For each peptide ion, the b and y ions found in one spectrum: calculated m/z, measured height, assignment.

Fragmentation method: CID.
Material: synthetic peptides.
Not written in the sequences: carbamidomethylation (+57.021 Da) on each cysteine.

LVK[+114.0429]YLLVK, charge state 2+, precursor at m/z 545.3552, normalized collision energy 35
213.16	140	b2+
246.18	100	y2+
359.27	180	y3+
439.28	649	y6++
455.30	330	b3+
472.35	100	y4+
488.81	509	y7++
618.36	50	b4+
635.41	609	y5+
731.45	180	b5+
844.53	120	b6+
877.55	999	y6+
943.60	240	b7+
976.62	40	y7+

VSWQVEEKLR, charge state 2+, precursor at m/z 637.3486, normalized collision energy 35
187.11	20	b2+
288.20	80	y2+
373.19	10	b3+
416.30	300	y3+
451.26	40	y7++
501.25	120	b4+
544.30	999	y8++
545.34	300	y4+
587.81	789	y9++
600.31	70	b5+
674.38	619	y5+
729.36	30	b6+
773.45	729	y6+
858.40	60	b7+
901.51	340	y7+
986.49	20	b8+
1087.59	100	y8+
1099.58	90	b9+
1174.62	20	y9+

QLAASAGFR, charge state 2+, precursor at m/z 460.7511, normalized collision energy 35
175.12	100	y1+
225.63	50	y4++
242.15	170	b2+
269.14	20	y5++
304.66	30	y6++
313.19	80	b3+
322.19	100	y2+
340.18	160	y7++
379.21	549	y3+
384.22	50	b4+
396.72	20	y8++
450.25	380	y4+
471.26	30	b5+
537.28	999	y5+
542.29	20	b6+
599.31	40	b7+
608.32	310	y6+
679.35	470	y7+
746.38	10	b8+
792.44	10	y8+

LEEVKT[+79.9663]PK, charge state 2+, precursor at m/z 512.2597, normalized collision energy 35
147.11	20	y1+
243.13	659	b2+
244.17	799	y2+
277.14	10	y4++
326.68	20	y5++
372.18	370	b3+
391.20	200	y6++
425.18	270	y3+
439.21	30	b7++
455.72	300	y7++
471.24	320	b4+
553.27	400	y4+
599.34	240	b5+
652.34	450	y5+
780.35	330	b6+
781.39	999	y6+
877.41	20	b7+
910.43	50	y7+

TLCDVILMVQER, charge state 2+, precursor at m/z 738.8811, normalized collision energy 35
215.14	20	b2+
304.16	170	y2+
375.17	110	b3+
432.22	749	y3+
490.20	80	b4+
494.29	50	y8++
531.29	789	y4+
551.80	30	y9++
589.27	260	b5+
631.82	609	y10++
662.33	939	y5+
688.36	70	y11++
702.35	599	b6+
775.41	999	y6+
815.43	440	b7+
888.50	859	y7+
946.47	450	b8+
987.57	130	y8+
1045.54	549	b9+
1102.59	190	y9+
1173.60	110	b10+
1262.62	180	y10+
1302.64	70	b11+

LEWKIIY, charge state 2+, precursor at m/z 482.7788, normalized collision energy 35
182.08	290	y1+
243.13	410	b2+
295.17	60	y2+
361.72	10	y5++
392.24	100	b6++
408.25	20	y3+
426.24	20	y6++
429.21	30	b3+
536.34	70	y4+
557.31	20	b4+
670.39	90	b5+
722.42	999	y5+
783.48	639	b6+
851.47	60	y6+

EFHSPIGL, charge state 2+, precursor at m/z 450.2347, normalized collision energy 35
132.10	92	y1+
189.12	989	y2+
302.21	20	y3+
356.18	20	b6++
384.69	82	b7++
399.26	31	y4+
414.18	31	b3+
486.29	41	y5+
501.21	41	b4+
623.35	20	y6+
711.35	999	b6+
768.37	224	b7+

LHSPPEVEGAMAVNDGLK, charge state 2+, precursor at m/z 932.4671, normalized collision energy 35
317.22	60	y3+
338.18	100	b3+
546.29	50	y5+
645.36	50	y6+
661.33	30	b6+
715.35	30	y14++
716.39	70	y7+
760.40	70	b7+
763.88	999	y15++
807.40	380	y16++
847.43	40	y8+
859.41	40	b17++
875.93	80	y17++
889.44	60	b8+
918.47	40	y9+
975.49	180	y10+
1017.50	30	b10+
1104.54	130	y11+
1148.54	50	b11+
1203.60	50	y12+
1219.58	40	b12+
1318.65	50	b13+
1332.65	20	y13+
1429.70	100	y14+
1526.75	739	y15+
1547.72	120	b15+
1613.78	410	y16+
1717.82	20	b17+

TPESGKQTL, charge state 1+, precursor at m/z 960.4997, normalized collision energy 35
328.15	30	b3+
361.21	20	y3+
415.18	100	b4+
472.20	100	b5+
489.30	150	y4+
546.32	150	y5+
600.30	999	b6+
633.36	719	y6+
728.36	719	b7+
762.40	360	y7+
829.41	939	b8+
859.45	130	y8+

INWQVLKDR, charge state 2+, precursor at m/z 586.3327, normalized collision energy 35
175.12	90	y1+
228.13	140	b2+
290.15	170	y2+
315.70	120	y5++
379.73	20	y6++
414.21	140	b3+
418.24	250	y3+
441.76	10	b7++
472.77	999	y7++
499.28	20	b8++
529.79	929	y8++
531.32	629	y4+
542.27	70	b4+
630.39	629	y5+
641.34	110	b5+
754.42	50	b6+
758.45	549	y6+
882.52	10	b7+
944.53	509	y7+
997.55	250	b8+
1058.57	50	y8+

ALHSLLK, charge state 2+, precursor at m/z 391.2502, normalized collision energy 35
147.11	80	y1+
185.13	100	b2+
260.20	40	y2+
261.66	10	b5++
299.19	999	y5++
322.19	110	b3+
355.73	180	y6++
373.28	110	y3+
409.22	20	b4+
460.31	220	y4+
522.30	100	b5+
597.37	490	y5+
635.39	150	b6+

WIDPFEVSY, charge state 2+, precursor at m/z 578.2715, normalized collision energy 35
182.08	210	y1+
269.11	629	y2+
300.17	30	b2+
368.18	430	y3+
415.20	120	b3+
497.22	160	y4+
512.25	30	b4+
659.32	140	b5+
741.35	140	y6+
788.36	829	b6+
856.37	20	y7+
887.43	999	b7+
974.46	529	b8+

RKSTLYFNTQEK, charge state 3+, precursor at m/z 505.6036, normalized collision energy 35
147.11	10	y1+
276.16	150	y2+
285.20	70	b2+
293.69	90	b5++
310.16	20	y5++
372.24	40	b3+
375.22	330	b6++
383.69	230	y6++
404.21	60	y3+
448.75	190	b7++
465.22	340	y7++
473.28	80	b4+
521.76	10	y8++
556.30	50	b9++
586.37	420	b5+
619.30	909	y5+
620.33	350	b10++
684.85	250	b11++
749.43	380	b6+
766.37	999	y6+
896.50	40	b7+
929.44	310	y7+

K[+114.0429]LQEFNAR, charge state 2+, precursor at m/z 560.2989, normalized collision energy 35
175.12	30	y1+
246.16	70	y2+
356.23	400	b2+
360.20	180	y3+
437.72	10	b6++
439.23	20	y7++
473.24	20	b7++
484.29	280	b3+
507.27	340	y4+
613.33	130	b4+
636.31	480	y5+
760.40	100	b5+
764.37	999	y6+
874.44	50	b6+
877.45	150	y7+
945.48	40	b7+